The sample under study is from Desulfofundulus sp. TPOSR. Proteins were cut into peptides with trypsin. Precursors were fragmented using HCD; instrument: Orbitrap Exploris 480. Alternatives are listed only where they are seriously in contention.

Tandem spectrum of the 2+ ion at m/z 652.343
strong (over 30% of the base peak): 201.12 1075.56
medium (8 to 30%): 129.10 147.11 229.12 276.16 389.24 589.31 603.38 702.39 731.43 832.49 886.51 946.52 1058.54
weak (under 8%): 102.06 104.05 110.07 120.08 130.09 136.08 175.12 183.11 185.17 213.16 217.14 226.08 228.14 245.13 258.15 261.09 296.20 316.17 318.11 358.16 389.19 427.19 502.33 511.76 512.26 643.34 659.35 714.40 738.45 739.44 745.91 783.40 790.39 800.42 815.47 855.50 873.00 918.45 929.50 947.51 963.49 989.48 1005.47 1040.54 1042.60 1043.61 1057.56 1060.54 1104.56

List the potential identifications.
DIENTQTLLEK
Chance of being right: 99%

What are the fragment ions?
y_1+	147.11
y_2+	276.16
y_3+	389.24
y_4+	502.33
y_5+	603.38
y_6+	731.43
y_7+	832.49
y_8+	946.52
y_9+	1075.56
b_2+	229.12
b_3+	358.16
y_1-H2O+	129.10
y_1-NH3+	130.09
y_2-H2O+	258.15
y_6-NH3+	714.40
y_8-NH3+	929.50
y_9-H2O+	1057.56
y_9-NH3+	1058.54
a_2+	201.12
parent-H2O++	643.34
Imm-E	102.06

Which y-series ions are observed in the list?
y1, y2, y3, y4, y5, y6, y7, y8 and y9.

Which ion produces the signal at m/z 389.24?
The peak at m/z 389.24 comes from y_3+, that is, the last 3 residues (LEK), charge 1+.